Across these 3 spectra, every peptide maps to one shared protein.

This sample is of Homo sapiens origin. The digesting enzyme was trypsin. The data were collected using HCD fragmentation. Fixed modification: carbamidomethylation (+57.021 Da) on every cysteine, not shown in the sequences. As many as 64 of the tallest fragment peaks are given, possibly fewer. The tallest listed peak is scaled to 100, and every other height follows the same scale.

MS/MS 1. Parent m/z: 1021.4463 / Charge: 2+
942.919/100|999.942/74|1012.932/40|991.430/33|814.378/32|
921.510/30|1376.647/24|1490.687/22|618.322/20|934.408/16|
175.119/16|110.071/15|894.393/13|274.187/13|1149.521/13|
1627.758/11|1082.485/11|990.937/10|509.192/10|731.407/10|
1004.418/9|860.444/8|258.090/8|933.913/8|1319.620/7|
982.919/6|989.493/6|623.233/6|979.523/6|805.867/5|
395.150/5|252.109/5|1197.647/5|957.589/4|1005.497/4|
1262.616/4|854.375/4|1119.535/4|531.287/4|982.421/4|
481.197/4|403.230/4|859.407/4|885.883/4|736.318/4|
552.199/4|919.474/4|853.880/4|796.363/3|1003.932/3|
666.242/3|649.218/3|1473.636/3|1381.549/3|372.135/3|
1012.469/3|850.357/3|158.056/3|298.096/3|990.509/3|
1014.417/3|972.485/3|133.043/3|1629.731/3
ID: [Carbamyl]-NPCHNGGLCEEISQEVR (99%)
Annotated peaks:
y(16)++ 942.919
precursor-NH3++ 1012.932
y(14)++ 814.378
y(12)+ 1376.647
y(13)+ 1490.687
y(5)+ 618.322
y(16)-NH3++ 934.408
y(1)+ 175.119
immonium H 110.071
y(15)++ 894.393
y(2)+ 274.187
y(9)+ 1149.521
y(14)+ 1627.758
int PCHN 509.192
y(6)+ 731.407
y(7)+ 860.444
int PC 258.090
y(16)-H2O++ 933.913
y(11)+ 1319.620
y(8)+ 989.493
int PCHNGG 623.233
y(14)-NH3++ 805.867
int PCH 395.150
int HN 252.109
y(10)+ 1262.616
y(4)+ 531.287
y(3)+ 403.230
y(15)-NH3++ 885.883
b(4)+ 552.199
b(5)+ 666.242
b(5)-NH3+ 649.218
b(1)+ 158.056
int CH 298.096
immonium C(cam) 133.043

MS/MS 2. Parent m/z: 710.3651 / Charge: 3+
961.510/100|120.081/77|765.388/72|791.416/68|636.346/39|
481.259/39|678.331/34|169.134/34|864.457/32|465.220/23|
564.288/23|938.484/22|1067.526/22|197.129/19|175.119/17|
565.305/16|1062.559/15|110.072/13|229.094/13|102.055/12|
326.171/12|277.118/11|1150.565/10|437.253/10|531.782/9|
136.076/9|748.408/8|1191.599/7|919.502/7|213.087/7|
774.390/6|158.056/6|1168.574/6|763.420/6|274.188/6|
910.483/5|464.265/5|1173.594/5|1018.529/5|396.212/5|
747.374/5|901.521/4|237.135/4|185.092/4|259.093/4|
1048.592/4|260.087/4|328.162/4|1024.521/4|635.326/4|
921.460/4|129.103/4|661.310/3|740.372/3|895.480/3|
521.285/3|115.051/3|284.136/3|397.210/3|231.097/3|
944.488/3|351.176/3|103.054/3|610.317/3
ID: [Carbamyl]-NAVHVNLFETPVEAQYVR (99%)
Annotated peaks:
y(8)+ 961.510
immonium F 120.081
y(6)+ 765.388
b(7)+ 791.416
y(5)+ 636.346
y(8)++ 481.259
b(6)+ 678.331
int PV-CO 169.134
y(7)+ 864.457
b(4)+ 465.220
b(5)+ 564.288
b(8)+ 938.484
b(9)+ 1067.526
int PV 197.129
y(1)+ 175.119
y(4)+ 565.305
y(9)+ 1062.559
immonium H 110.072
b(2)+ 229.094
immonium E 102.055
int PVE 326.171
int FE 277.118
b(10)-H2O+ 1150.565
y(3)+ 437.253
y(9)++ 531.782
immonium Y 136.076
y(10)+ 1191.599
int ET-H2O 213.087
b(7)-NH3+ 774.390
b(1)+ 158.056
b(10)+ 1168.574
a(7)+ 763.420
y(2)+ 274.188
a(8)+ 910.483
int HVNL 464.265
y(10)-H2O+ 1173.594
b(7)++ 396.212
b(13)++ 747.374
int VH 237.135
b(3)+ 328.162
b(8)-NH3+ 921.460
b(6)-NH3+ 661.310
int PVEA 397.210
int ET 231.097
y(8)-NH3+ 944.488
int HVN 351.176

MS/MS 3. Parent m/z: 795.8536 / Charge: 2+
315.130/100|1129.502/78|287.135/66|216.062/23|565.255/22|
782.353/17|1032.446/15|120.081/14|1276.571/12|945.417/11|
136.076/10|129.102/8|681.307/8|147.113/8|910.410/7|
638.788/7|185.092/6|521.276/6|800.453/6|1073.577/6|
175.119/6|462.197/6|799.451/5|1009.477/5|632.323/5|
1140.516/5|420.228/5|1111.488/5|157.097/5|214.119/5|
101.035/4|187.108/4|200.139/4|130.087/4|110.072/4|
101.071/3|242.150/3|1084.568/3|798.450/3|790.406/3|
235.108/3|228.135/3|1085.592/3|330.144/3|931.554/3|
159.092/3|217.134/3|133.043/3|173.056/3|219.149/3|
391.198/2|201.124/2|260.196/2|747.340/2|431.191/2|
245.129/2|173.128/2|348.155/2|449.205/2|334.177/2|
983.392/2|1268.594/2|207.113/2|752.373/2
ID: [Carbamyl]-GDVFPSYTCTCLK (99%)
Annotated peaks:
b(3)+ 315.130
y(9)+ 1129.502
a(3)+ 287.135
b(2)+ 216.062
y(9)++ 565.255
y(6)+ 782.353
y(8)+ 1032.446
immonium F 120.081
y(10)+ 1276.571
y(7)+ 945.417
immonium Y 136.076
y(1)-H2O+ 129.102
y(5)+ 681.307
y(1)+ 147.113
y(10)++ 638.788
int PS 185.092
y(4)+ 521.276
b(4)+ 462.197
y(3)+ 420.228
y(9)-H2O+ 1111.488
int PS-CO 157.097
b(1)+ 101.035
y(1)-NH3+ 130.087
int PSY-H2O 330.144
int FP-CO 217.134
immonium C(cam) 133.043
y(2)+ 260.196
int FP 245.129
int PSY 348.155
int PSYT 449.205

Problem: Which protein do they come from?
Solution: Lactadherin (MFGE8, Q08431).

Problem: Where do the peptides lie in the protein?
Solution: NPCHNGGLCEEISQEVR (30-46), GDVFPSYTCTCLK (47-59), NAVHVNLFETPVEAQYVR (189-206).

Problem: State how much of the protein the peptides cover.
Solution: 48 of its 387 residues (12%).